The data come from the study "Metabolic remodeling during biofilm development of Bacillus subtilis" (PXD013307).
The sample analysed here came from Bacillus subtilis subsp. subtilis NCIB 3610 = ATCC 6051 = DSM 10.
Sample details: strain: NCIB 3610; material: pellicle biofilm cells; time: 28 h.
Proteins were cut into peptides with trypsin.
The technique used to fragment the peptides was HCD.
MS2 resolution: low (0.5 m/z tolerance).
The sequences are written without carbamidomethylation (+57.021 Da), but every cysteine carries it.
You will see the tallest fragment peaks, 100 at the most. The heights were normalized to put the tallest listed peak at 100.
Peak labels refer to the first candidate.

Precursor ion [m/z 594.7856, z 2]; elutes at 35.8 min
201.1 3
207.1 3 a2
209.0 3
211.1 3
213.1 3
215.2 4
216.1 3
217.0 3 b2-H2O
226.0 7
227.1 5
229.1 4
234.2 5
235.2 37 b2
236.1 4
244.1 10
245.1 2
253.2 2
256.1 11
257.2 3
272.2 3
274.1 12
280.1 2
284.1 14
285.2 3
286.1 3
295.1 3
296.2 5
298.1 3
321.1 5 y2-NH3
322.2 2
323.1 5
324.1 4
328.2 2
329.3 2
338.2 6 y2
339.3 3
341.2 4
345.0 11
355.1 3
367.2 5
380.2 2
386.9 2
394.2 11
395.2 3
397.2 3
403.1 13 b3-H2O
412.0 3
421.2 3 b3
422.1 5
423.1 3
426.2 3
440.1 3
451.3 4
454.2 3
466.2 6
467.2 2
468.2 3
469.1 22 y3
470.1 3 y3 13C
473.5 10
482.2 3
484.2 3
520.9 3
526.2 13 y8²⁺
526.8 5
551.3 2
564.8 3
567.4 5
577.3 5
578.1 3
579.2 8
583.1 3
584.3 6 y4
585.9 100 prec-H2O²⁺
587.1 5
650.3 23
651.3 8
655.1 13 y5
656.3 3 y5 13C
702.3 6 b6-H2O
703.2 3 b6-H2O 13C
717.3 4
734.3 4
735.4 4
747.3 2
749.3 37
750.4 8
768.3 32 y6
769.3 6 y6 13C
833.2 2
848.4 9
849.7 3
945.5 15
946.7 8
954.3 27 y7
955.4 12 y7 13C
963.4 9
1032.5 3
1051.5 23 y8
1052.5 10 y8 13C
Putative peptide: HPWLADMYR
Estimated probability: 99%
Modifications: none
Elemental formula: C55H77N15O13S
Precursor mass error: +1.7 ppm
Intensity explained: 46%
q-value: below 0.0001
Source protein: S-alkylcysteine N-acetyltransferase (snaA, O34350)
Residues: 130-138
Protein's organism: Bacillus subtilis